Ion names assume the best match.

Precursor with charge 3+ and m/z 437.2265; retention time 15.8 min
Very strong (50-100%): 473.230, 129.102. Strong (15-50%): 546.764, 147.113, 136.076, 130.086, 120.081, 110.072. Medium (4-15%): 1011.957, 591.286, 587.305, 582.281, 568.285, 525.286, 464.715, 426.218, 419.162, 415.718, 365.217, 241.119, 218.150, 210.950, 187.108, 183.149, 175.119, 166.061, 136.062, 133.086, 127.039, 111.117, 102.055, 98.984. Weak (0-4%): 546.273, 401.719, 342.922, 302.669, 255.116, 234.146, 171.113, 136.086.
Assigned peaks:
102.055: E immonium
120.081: F immonium
129.102: y1-H2O
130.086: y1-NH3
147.113: y1
218.150: y2
302.669: b5^2
365.217: y3
415.718: b7^2
464.715: b8-NH3^2
473.230: b8^2
546.764: b9^2
568.285: y10-H2O^2
582.281: b10^2
587.305: b5-NH3
Proposed peptides:
1) RFRGSPEDFAK [99%]
Modified residues: none | Calculated monoisotopic mass: 1308.6575 Da | Taxon: Caulobacter vibrioides

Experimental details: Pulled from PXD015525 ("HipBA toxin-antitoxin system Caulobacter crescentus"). Sample origin: Caulobacter vibrioides NA1000. Cells lysed by pressure disruption, TCA/acetone protein precipitation, Lys-C/trypsin digestion, SCX fractionation, Fe-IMAC phosphopeptide enrichment; nano-LC C18 reversed phase, Q Exactive data-dependent MS/MS, positive mode. Sample conditions: strain: NA1000; material: cells; genotype: wild type; time: exponential phase; medium: PYE; extract: SCX fraction, IMAC phosphopeptide enrichment. Proteins were proteolysed with trypsin. Run on Q Exactive, fragmented with HCD.